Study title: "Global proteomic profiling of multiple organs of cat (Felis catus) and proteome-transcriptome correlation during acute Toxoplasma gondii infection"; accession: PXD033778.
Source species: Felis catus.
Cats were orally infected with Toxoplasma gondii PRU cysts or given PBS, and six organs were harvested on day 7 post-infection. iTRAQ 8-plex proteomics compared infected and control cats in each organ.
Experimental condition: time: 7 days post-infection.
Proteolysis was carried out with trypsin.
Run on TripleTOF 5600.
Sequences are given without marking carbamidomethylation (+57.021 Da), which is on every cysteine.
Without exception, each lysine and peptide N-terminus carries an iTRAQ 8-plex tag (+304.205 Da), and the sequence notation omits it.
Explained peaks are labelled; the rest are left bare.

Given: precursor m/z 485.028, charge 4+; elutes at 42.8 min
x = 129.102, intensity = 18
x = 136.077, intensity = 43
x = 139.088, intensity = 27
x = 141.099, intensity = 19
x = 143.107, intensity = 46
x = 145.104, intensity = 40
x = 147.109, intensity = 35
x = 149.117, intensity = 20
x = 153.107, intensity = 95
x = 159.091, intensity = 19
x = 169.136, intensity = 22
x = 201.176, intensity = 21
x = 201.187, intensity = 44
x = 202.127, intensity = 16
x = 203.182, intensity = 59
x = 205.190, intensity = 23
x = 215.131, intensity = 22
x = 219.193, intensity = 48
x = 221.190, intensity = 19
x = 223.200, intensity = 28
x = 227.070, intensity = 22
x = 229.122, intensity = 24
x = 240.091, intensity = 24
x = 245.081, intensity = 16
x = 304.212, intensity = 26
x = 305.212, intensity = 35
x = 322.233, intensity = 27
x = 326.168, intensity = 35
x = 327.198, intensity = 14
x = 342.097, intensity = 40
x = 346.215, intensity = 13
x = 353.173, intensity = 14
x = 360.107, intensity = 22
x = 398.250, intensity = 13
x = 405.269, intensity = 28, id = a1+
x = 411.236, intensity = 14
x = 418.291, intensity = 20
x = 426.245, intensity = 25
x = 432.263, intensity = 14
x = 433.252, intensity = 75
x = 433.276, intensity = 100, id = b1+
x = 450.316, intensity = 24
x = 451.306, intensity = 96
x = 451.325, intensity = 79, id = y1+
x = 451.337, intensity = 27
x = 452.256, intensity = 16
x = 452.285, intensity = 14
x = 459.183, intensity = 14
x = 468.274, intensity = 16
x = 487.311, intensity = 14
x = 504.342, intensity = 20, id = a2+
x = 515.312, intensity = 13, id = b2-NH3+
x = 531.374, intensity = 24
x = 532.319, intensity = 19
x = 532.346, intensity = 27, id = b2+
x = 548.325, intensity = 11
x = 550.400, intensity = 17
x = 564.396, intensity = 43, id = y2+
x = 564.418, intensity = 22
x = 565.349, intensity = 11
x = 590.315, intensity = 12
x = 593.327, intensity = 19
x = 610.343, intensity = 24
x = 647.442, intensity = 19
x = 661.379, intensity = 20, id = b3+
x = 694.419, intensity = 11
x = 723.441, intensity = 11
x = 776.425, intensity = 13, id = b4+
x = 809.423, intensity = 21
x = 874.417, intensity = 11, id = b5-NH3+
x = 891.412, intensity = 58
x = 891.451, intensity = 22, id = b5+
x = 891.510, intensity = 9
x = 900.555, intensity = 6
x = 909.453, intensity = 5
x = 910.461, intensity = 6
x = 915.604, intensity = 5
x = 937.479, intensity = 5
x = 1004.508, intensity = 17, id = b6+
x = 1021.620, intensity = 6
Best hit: QVEDDIQQLLK
Assignment confidence: 99%
Calculated monoisotopic mass: 1936.1091 Da; Bonds covered: 8 of 10; Protein's organism: Felis catus; Order not shown by the fragments: Q7-L9